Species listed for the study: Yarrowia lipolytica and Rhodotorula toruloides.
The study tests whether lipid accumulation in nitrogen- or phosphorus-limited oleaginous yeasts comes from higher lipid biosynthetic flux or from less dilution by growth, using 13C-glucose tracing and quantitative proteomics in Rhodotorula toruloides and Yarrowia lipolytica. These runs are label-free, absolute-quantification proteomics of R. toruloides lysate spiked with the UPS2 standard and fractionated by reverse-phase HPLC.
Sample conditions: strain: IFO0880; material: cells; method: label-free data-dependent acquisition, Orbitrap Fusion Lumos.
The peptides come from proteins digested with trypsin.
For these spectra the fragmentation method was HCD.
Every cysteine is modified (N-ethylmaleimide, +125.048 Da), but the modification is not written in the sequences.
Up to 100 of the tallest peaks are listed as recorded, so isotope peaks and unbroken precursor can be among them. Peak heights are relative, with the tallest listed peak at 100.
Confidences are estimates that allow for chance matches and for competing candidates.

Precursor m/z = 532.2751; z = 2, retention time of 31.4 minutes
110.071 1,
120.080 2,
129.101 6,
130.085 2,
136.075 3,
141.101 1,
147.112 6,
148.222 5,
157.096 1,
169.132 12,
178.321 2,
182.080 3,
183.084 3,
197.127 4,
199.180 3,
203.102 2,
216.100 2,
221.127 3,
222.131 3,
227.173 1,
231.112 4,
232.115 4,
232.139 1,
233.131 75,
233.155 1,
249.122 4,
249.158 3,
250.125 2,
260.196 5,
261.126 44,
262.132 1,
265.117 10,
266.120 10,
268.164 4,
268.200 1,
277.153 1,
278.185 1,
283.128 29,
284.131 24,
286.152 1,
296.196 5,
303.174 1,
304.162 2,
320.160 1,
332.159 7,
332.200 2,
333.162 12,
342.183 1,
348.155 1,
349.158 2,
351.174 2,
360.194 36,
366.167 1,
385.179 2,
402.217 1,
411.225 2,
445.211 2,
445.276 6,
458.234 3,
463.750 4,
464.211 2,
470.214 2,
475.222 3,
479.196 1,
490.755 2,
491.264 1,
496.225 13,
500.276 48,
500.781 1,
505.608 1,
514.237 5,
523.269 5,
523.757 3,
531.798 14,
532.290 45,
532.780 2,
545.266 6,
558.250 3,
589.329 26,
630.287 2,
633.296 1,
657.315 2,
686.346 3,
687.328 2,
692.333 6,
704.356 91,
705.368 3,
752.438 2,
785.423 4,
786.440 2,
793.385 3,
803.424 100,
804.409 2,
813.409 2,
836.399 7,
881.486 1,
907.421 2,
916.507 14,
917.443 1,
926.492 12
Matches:
1) M[+15.9949]LVDGSGQLK (prob. 0.99)
Modifications: oxidation on M1 | Explained intensity: 60% | Cleavages seen: 7 of 9 | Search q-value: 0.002 | Precursor neutral mass: 1062.536 Da
Peaks accounted for:
129.101,y1-H2O
130.085,y1-NH3
147.112,y1
197.127,b2-CH4SO
233.131,a2
260.196,y2
261.126,b2
296.196,b3-CH4SO
332.200,a3
342.183,b3-H2O
360.194,b3
402.217,y8²⁺
411.225,b4-CH4SO
445.276,y4
475.222,b4
500.276,prec-CH4SO²⁺
500.781,prec-CH4SO²⁺ 13C
514.237,b5-H2O
523.269,prec-H2O²⁺
523.757,prec-NH3²⁺
589.329,y6
686.346,y7-H2O
687.328,y7-NH3
704.356,y7
803.424,y8
916.507,y9
917.443,b9
Likely also present: GVNTFSPEGR, 2+, precursor 532.26. Ions: b2 157.096, y2 232.139, y4 458.234, y5 545.266, y6 692.333, y7 793.385, y8 907.421